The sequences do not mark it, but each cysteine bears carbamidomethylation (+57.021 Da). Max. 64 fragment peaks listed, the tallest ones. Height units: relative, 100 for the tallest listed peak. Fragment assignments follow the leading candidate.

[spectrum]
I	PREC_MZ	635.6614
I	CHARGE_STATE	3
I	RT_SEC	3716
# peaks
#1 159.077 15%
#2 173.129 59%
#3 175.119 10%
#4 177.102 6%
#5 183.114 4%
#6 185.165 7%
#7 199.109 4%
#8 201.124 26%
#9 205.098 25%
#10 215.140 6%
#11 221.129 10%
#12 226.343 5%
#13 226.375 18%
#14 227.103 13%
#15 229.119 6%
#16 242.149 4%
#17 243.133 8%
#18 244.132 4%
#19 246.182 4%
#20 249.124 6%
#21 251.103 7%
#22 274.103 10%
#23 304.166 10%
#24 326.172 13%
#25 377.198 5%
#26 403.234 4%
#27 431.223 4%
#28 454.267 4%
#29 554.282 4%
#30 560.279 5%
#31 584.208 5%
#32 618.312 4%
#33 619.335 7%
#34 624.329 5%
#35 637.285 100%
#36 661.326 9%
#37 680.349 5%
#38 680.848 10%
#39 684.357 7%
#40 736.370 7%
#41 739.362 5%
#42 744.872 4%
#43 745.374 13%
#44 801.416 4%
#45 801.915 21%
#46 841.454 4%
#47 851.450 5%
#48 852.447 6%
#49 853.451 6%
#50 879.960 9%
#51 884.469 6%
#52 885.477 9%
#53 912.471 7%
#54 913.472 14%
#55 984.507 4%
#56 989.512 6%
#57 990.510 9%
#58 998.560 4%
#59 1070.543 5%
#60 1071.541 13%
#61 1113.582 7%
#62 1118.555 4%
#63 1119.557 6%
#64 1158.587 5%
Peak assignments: 246.182 is y2, 739.362 is y6, 852.447 is y7, 989.512 is y8, 1118.555 is y9, 680.349 is y11^2+, 744.872 is y12^2+, 801.416 is y13^2+, 205.098 is b2, 304.166 is b3, 177.102 is a2, 853.451 is y7 M+1
Top candidate: FGVLELQEHLDTYNVK, 90%
Modifications: none
Theoretical neutral mass: 1903.9680 Da
Precursor error: -2.9 ppm
Bond coverage: 9 of 15
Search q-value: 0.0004
Precursor neutral mass: 1903.962 Da

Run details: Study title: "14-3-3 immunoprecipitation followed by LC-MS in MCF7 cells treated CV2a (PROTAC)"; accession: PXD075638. The sample was taken from Homo sapiens. Sample details: strain: MCF7; material: cells; extract: pan-14-3-3 immunoprecipitation. Peptides were produced with trypsin as the protease. Data were collected with HCD fragmentation on Orbitrap Exploris 480.